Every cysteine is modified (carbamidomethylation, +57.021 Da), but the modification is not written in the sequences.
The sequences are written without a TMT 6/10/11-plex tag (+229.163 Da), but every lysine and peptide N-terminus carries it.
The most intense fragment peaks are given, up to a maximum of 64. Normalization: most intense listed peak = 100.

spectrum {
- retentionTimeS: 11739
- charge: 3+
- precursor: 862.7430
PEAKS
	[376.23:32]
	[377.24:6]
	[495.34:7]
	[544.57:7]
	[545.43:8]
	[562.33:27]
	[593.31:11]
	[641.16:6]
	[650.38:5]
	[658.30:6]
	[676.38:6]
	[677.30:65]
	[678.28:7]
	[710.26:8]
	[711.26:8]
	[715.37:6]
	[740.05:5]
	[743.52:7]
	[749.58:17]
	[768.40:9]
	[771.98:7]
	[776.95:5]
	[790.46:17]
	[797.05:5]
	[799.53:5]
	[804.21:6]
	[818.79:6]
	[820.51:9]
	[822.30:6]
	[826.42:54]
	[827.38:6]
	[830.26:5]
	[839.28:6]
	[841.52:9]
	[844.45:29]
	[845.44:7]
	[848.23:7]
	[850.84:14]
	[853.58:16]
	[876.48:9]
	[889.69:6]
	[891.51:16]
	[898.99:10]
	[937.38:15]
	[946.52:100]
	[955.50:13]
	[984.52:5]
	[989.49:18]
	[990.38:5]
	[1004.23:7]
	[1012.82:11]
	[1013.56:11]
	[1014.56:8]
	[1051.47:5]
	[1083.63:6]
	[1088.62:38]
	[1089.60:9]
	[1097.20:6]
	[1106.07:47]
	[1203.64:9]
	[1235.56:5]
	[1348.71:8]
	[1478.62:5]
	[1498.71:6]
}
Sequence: SFEGPEIVDCDGCTIDWK [firm, 99%]
Modifications: only the fixed ones | Theoretical neutral mass: 2585.2184 Da | Explained intensity: 60% | Backbone bonds with an ion: 13 of 17 | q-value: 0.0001 | Neutral mass: 2585.207 Da | Specificity: one end was not made by the enzyme
Marked peaks: 376.23 y1, 562.33 y2, 677.30 y3, 790.46 y4, 891.51 y5, 1051.47 y6, 1498.71 y10, 749.58 y10++, 799.53 y11++, 593.31 b3, 650.38 b4, 876.48 b6, 989.49 b7, 1088.62 b8, 1203.64 b9, 1478.62 b11, 740.05 b11++, 768.40 b12++, 898.99 b14++, 955.50 b15++, 1012.82 b16++, 1106.07 b17++, 946.52 b15-H2O++, 377.24 y1 isotope, 678.28 y3 isotope, 990.38 b7 isotope, 1089.60 b8 isotope

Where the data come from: The sample originates from Rattus norvegicus. Sample conditions: strain: Han Wistar (RjHan:WI); time: 12 weeks on diet; diet: CDAA and CSAA animals mixed in one TMT plex. The protein sample was treated with trypsin for digestion. The measurements used Orbitrap Fusion Lumos as the mass spectrometer and CID for fragmentation. Fragment m/z values are accurate only to about 0.5.